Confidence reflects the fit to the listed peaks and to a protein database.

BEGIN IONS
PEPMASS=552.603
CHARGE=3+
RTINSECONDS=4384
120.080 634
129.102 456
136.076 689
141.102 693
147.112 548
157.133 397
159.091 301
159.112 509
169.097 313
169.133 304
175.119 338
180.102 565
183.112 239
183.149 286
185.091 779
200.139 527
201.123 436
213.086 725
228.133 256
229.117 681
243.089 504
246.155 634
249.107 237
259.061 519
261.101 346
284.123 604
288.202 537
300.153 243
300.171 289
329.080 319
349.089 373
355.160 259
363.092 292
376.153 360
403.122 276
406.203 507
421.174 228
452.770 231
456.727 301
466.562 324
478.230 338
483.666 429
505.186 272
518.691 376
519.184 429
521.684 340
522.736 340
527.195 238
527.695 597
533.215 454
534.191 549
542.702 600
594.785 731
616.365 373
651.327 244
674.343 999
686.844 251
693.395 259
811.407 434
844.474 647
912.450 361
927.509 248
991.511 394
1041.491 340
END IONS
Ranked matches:
1) DPAALFETHGAEEIR, 0.99
Mods: none; Elemental formula: C72H110N20O25; Theoretical neutral mass: 1654.7951 Da; Share of listed intensity explained: 29%; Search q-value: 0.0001; Residues whose order the peaks leave open: D1-P2, G10-E13
Annotated peaks:
mz,ion
120.080,imm F
175.119,y1
185.091,a2
213.086,b2
284.123,b3
288.202,y2
355.160,b4
406.203,y7^2+
456.727,y8^2+
594.785,y10^2+
651.327,y11^2+
674.343,y6
686.844,y12^2+
811.407,y7
912.450,y8
1041.491,y9
Probably mixed in: LM[+15.9949]DLLGEGLK, charge 2, m/z 552.80; its peaks: y1 147.112, b3 376.153, y6 616.365, y8 844.474, y9 991.511

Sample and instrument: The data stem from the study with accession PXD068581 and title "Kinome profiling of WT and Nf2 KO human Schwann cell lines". Sample: Homo sapiens. Cell lysates (1 mg protein) enriched on multiplexed kinase inhibitor beads (MIB), eluted, reduced, alkylated, trypsin digested, desalted; nanoLC C18 120-min gradient, Orbitrap data-dependent HCD MS/MS. Sample conditions: strain: hTERT ipn02.3 2lambda Schwann cell line; material: cultured Schwann cells; genotype: NF2 knockout; clone: NF2 knockout clone 3; medium: DMEM with 10% fetal bovine serum; extract: multiplexed kinase inhibitor bead (MIB) enrichment. The peptides result from digestion with trypsin. Fragmentation: HCD; instrument: Q Exactive HF.